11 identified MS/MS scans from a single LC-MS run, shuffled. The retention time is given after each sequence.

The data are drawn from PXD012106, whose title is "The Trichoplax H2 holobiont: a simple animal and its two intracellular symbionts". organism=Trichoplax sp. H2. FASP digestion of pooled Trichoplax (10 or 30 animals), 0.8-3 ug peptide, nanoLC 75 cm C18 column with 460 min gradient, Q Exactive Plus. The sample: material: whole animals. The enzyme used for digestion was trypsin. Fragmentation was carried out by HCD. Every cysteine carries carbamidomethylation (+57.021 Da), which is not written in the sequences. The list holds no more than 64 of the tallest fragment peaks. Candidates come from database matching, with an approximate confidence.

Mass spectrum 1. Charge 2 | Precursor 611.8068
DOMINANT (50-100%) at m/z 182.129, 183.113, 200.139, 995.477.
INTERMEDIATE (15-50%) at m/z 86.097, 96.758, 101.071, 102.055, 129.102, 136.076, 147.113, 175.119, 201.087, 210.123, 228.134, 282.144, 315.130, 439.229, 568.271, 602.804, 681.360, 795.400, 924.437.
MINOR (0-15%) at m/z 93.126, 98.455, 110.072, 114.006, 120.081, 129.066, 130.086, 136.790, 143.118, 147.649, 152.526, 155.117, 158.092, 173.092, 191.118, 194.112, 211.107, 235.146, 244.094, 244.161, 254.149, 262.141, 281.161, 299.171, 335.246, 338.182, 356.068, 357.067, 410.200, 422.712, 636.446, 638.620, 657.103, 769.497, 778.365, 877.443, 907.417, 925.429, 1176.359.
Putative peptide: QVAENLETYR
Conf.: firm, 99%
Annotation: 86.097 = L/I immonium, 101.071 = a1, 102.055 = E immonium, 136.076 = Y immonium, 158.092 = y1-NH3, 173.092 = int AE-CO, 175.119 = y1, 200.139 = a2, 201.087 = int AE, 210.123 = b2-H2O, 211.107 = b2-NH3, 228.134 = b2, 244.094 = int EN, 281.161 = b3-H2O, 282.144 = b3-NH3, 299.171 = b3, 315.130 = int AEN, 338.182 = y2, 410.200 = b4-H2O, 439.229 = y3, 568.271 = y4, 602.804 = parent-H2O++, 681.360 = y5, 778.365 = y6-NH3, 795.400 = y6, 907.417 = y7-NH3, 924.437 = y7, 995.477 = y8
Retention time: 99.2 min

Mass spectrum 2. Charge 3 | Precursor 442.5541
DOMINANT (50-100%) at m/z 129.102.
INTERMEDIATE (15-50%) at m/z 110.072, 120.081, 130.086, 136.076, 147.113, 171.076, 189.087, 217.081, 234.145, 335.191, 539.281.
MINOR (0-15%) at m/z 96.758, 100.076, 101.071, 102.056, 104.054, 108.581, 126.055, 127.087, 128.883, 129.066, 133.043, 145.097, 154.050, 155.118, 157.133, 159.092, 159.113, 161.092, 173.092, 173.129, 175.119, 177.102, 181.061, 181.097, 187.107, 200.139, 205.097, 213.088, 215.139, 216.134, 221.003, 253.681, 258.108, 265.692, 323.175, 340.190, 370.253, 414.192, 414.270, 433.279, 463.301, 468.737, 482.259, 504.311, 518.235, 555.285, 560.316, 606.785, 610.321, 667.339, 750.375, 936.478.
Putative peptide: LKQECGAGFTSK
Conf.: firm, 99%
Annotation: 101.071 = Q immonium, 102.056 = E immonium, 120.081 = F immonium, 129.102 = y1-H2O, 130.086 = y1-NH3, 133.043 = C(cam) immonium, 147.113 = y1, 159.092 = y3-H2O++, 216.134 = y2-H2O, 234.145 = y2, 335.191 = y3, 414.192 = y8++, 482.259 = y4, 539.281 = y5, 606.785 = y11++, 610.321 = y6, 667.339 = y7
Retention time: 46.3 min

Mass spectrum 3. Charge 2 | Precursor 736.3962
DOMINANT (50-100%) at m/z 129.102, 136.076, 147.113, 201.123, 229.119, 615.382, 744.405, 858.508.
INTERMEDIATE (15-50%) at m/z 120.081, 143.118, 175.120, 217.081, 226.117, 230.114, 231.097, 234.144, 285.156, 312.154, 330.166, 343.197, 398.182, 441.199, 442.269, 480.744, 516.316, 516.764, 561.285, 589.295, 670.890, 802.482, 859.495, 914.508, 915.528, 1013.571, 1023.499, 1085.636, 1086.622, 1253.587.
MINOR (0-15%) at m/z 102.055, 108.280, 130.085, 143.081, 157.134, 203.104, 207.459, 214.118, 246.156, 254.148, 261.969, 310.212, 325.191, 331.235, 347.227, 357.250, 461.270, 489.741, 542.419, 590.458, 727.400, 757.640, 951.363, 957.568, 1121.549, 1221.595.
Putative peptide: DLTEVGLPWNISK
Conf.: firm, 99%
Annotation: 102.055 = E immonium, 129.102 = y1-H2O, 130.085 = y1-NH3, 147.113 = y1, 201.123 = a2, 229.119 = b2, 234.144 = y2, 312.154 = b3-H2O, 330.166 = b3, 347.227 = y3, 398.182 = int PWN, 441.199 = b4-H2O, 461.270 = y4, 744.405 = y6, 914.508 = y8, 1013.571 = y9, 1221.595 = b11-NH3
Retention time: 309.6 min

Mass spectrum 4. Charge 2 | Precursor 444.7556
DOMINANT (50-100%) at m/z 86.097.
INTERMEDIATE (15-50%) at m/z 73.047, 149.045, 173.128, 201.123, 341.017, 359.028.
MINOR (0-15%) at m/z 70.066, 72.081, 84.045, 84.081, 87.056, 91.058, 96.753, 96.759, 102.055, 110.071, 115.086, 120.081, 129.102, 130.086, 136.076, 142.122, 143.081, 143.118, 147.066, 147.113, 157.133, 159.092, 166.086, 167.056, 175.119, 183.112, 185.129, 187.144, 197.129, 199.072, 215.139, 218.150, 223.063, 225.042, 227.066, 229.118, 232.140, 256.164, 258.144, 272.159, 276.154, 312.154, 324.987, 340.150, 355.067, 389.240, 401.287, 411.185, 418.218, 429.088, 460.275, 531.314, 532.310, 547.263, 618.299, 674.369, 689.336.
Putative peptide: LTVEGLEK
Conf.: good, 90%
Annotation: 72.081 = V immonium, 84.045 = E-H2O immonium, 84.081 = K-NH3 immonium, 86.097 = L/I immonium, 102.055 = E immonium, 129.102 = y1-H2O, 130.086 = y1-NH3, 147.113 = y1, 187.144 = a2, 197.129 = b2-H2O, 215.139 = b2, 258.144 = y2-H2O, 276.154 = y2, 389.240 = y3, 674.369 = y6
Probably co-isolated: SLAAEWGR [z=2] - 175.119 = y1, 201.123 = b2, 232.140 = y2, 272.159 = b3, 418.218 = y3, 547.263 = y4, 618.299 = y5, 689.336 = y6
Retention time: 108.5 min

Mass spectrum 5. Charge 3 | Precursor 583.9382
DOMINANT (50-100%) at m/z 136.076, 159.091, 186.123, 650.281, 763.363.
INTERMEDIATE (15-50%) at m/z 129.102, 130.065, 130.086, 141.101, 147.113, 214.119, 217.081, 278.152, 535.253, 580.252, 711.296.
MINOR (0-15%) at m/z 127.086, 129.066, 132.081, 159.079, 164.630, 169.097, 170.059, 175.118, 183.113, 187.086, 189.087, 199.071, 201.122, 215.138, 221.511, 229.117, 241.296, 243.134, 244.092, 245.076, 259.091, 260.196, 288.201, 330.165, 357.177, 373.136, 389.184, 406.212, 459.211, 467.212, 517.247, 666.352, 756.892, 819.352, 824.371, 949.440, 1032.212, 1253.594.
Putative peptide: NVSELEEWIDEQMK
Conf.: firm, 99%
Annotation: 129.102 = y1-H2O, 130.086 = y1-NH3, 147.113 = y1, 159.091 = W immonium, 186.123 = a2, 189.087 = int SE-CO, 199.071 = int SE-H2O, 201.122 = int ID-CO, 214.119 = b2, 215.138 = int EL-CO, 217.081 = int SE, 229.117 = int ID, 243.134 = int EL, 245.076 = int DE, 259.091 = int EE, 278.152 = y2, 330.165 = int SEL, 373.136 = int DEQ, 389.184 = y3-NH3, 406.212 = y3, 517.247 = y4-H2O, 535.253 = y4, 650.281 = y5, 763.363 = y6, 949.440 = y7
Retention time: 383.7 min

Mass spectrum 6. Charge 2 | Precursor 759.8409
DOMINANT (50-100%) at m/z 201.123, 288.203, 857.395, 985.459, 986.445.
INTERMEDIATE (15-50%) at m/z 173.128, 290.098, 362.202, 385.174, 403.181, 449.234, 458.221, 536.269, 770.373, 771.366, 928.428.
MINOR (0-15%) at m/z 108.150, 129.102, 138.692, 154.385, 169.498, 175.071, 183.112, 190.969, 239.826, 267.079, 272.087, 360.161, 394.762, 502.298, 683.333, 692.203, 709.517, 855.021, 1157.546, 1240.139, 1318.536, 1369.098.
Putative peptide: LSSDMGASSFSSSQK
Conf.: firm, 99%
Annotation: 129.102 = y1-H2O, 173.128 = a2, 175.071 = int SS, 183.112 = b2-H2O, 201.123 = b2, 272.087 = int SSD-H2O, 290.098 = int SSD, 362.202 = y3, 385.174 = b4-H2O, 403.181 = b4, 449.234 = y4, 536.269 = y5, 683.333 = y6, 770.373 = y7, 857.395 = y8, 928.428 = y9, 985.459 = y10, 1318.536 = y13
Retention time: 103.7 min

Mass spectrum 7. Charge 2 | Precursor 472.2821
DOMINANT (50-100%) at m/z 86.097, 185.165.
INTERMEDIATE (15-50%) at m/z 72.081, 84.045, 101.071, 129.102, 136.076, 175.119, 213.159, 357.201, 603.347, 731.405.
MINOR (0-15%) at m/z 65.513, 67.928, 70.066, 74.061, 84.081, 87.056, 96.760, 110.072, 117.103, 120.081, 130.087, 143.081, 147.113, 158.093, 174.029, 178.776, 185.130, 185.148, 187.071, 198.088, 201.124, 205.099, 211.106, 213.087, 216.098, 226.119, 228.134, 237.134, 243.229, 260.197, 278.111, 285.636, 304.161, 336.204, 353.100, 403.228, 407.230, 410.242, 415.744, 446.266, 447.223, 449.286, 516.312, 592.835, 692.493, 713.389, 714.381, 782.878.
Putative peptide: LVQSLVER
Conf.: firm, 99%
Annotation: 72.081 = V immonium, 84.045 = E-H2O immonium, 86.097 = L/I immonium, 101.071 = Q immonium, 158.093 = y1-NH3, 175.119 = y1, 185.165 = a2, 198.088 = int QS-H2O, 201.124 = int SL, 213.159 = b2, 216.098 = int QS, 228.134 = int VQ, 304.161 = y2, 357.201 = y6-H2O++, 403.228 = y3, 407.230 = y7-NH3++, 410.242 = b4-H2O, 415.744 = y7++, 516.312 = y4, 603.347 = y5, 713.389 = y6-H2O, 714.381 = y6-NH3, 731.405 = y6
Retention time: 103.7 min

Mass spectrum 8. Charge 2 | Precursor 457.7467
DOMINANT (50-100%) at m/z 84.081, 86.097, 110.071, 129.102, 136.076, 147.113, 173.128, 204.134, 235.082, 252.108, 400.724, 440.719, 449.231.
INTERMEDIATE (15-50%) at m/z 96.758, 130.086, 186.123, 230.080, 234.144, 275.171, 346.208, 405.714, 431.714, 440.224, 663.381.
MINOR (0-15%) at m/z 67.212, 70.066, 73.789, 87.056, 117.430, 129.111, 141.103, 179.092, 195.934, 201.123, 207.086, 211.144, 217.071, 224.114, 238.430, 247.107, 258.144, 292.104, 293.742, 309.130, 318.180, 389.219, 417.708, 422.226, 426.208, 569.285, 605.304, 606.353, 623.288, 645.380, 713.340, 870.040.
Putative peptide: NHGFLAAGK
Conf.: firm, 99%
Annotation: 84.081 = K-NH3 immonium, 86.097 = L/I immonium, 87.056 = a1, 110.071 = H immonium, 129.102 = y1-H2O, 130.086 = y1-NH3, 147.113 = y1, 186.123 = y2-H2O, 204.134 = y2, 224.114 = a2, 235.082 = b2-NH3, 252.108 = b2, 258.144 = y3-NH3, 275.171 = y3, 292.104 = b3-NH3, 309.130 = b3, 318.180 = int GFL, 346.208 = y4, 389.219 = int GFLA, 400.724 = y8++, 449.231 = parent-NH3++, 569.285 = b5, 623.288 = b6-NH3, 663.381 = y7
Retention time: 50.9 min

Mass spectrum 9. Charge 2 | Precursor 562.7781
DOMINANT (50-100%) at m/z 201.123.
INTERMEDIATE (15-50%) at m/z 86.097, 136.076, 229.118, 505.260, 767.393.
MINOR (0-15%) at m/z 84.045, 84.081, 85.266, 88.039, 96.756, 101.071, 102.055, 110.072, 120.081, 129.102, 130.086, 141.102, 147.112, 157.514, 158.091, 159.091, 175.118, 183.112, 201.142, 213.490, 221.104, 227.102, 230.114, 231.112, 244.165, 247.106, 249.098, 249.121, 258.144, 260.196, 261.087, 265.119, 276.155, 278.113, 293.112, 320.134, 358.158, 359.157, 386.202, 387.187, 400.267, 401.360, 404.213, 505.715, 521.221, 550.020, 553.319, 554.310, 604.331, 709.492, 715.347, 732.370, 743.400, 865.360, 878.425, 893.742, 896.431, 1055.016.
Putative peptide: DLEYVTQEK
Conf.: firm, 99%
Annotation: 84.045 = E-H2O immonium, 84.081 = K-NH3 immonium, 86.097 = L/I immonium, 88.039 = a1, 101.071 = Q immonium, 102.055 = E immonium, 129.102 = y1-H2O, 130.086 = y1-NH3, 136.076 = Y immonium, 147.112 = y1, 201.123 = a2, 229.118 = b2, 230.114 = int TQ, 258.144 = y2-H2O, 265.119 = int EY-CO, 276.155 = y2, 293.112 = int EY, 358.158 = b3, 359.157 = int TQE, 386.202 = y3-H2O, 387.187 = y3-NH3, 404.213 = y3, 505.260 = y4, 521.221 = b4, 604.331 = y5, 767.393 = y6, 878.425 = y7-H2O, 896.431 = y7
Retention time: 109.9 min

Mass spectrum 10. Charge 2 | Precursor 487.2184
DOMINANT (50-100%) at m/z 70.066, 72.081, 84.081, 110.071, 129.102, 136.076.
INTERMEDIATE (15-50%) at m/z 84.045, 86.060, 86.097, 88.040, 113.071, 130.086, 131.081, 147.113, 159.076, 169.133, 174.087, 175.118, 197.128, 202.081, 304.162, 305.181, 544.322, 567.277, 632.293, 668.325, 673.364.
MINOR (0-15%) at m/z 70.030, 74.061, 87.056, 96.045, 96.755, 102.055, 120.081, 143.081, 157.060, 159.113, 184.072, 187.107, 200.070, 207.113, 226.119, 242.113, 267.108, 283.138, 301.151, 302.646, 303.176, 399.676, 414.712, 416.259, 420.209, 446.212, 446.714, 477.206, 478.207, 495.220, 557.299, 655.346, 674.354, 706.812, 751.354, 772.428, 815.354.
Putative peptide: GTM[Oxidation]TFDGTK
Conf.: firm, 99%
Annotation: 74.061 = T immonium, 84.081 = K-NH3 immonium, 88.040 = D immonium, 120.081 = F immonium, 129.102 = y1-H2O, 130.086 = y1-NH3, 131.081 = a2, 147.113 = y1, 159.076 = b2, 242.113 = b3-CH4SO, 305.181 = y3, 420.209 = y4, 567.277 = y5, 668.325 = y6, 815.354 = y7
Retention time: 50.1 min

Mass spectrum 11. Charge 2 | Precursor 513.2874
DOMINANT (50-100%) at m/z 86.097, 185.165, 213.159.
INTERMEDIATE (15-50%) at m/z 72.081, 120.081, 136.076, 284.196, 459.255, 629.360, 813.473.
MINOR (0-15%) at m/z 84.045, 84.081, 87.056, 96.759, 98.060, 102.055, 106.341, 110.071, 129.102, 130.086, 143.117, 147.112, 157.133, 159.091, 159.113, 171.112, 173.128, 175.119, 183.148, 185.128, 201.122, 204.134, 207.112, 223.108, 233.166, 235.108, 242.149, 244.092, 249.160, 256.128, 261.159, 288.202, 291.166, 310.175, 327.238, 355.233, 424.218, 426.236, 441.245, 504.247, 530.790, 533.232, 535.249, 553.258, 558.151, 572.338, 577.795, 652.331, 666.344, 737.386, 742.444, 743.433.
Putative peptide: IVFLENYK
Conf.: firm, 99%
Annotation: 72.081 = V immonium, 84.045 = E-H2O immonium, 84.081 = K-NH3 immonium, 86.097 = L/I immonium, 87.056 = N immonium, 102.055 = E immonium, 120.081 = F immonium, 129.102 = y1-H2O, 130.086 = y1-NH3, 136.076 = Y immonium, 147.112 = y1, 185.165 = a2, 213.159 = b2, 233.166 = int FL-CO, 244.092 = int EN, 261.159 = int FL, 310.175 = y2, 424.218 = y3, 504.247 = int FLEN, 535.249 = y4-H2O, 553.258 = y4, 666.344 = y5
Probably co-isolated: VLALGLPASGK [z=2] - 204.134 = y2, 284.196 = b3, 291.166 = y3, 459.255 = y5, 572.338 = y6, 629.360 = y7, 742.444 = y8
Retention time: 182.2 min